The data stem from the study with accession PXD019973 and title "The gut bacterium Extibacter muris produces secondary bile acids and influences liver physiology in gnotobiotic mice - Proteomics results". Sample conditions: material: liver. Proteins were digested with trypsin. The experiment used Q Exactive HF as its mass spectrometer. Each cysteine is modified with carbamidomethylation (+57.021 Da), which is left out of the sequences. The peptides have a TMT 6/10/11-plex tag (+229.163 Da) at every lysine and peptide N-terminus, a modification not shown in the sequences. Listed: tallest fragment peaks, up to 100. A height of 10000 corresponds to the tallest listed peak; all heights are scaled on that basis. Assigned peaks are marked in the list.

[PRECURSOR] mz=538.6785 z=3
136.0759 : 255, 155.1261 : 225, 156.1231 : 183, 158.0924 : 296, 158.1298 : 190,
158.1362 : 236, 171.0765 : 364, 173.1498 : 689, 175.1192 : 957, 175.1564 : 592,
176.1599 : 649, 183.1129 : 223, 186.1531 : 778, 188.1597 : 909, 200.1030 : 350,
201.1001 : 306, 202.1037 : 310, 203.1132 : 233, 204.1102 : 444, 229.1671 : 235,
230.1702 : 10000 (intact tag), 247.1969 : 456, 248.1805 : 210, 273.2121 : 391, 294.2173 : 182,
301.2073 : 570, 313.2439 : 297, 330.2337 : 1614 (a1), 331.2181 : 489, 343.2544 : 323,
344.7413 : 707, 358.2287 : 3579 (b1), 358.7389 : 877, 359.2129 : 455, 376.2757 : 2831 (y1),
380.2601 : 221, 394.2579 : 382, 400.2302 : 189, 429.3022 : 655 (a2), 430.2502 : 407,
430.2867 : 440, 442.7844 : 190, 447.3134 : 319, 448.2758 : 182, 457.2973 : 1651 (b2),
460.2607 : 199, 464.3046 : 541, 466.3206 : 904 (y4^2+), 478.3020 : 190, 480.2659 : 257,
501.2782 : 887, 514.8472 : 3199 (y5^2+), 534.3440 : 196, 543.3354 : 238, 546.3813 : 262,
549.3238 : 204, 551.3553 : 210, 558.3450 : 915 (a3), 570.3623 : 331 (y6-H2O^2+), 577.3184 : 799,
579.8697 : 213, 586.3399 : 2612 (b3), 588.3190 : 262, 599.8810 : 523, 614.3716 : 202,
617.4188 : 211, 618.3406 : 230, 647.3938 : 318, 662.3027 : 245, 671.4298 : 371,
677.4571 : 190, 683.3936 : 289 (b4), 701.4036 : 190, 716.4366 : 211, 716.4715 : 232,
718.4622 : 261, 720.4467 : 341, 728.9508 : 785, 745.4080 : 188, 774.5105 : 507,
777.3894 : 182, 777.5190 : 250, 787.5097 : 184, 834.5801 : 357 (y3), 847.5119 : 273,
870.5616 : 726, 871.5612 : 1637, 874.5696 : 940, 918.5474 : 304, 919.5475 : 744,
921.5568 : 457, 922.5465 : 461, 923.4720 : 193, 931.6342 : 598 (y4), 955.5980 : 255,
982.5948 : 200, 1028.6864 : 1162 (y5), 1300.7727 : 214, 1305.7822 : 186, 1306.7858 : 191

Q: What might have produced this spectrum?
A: QVEPPTKK
Match confidence: firm

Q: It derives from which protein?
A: Elongation factor 1-delta (Eef1d, P57776), residues 137 to 144.

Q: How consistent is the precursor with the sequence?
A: Theoretical m/z = 538.6780, thus error = +1.0 ppm.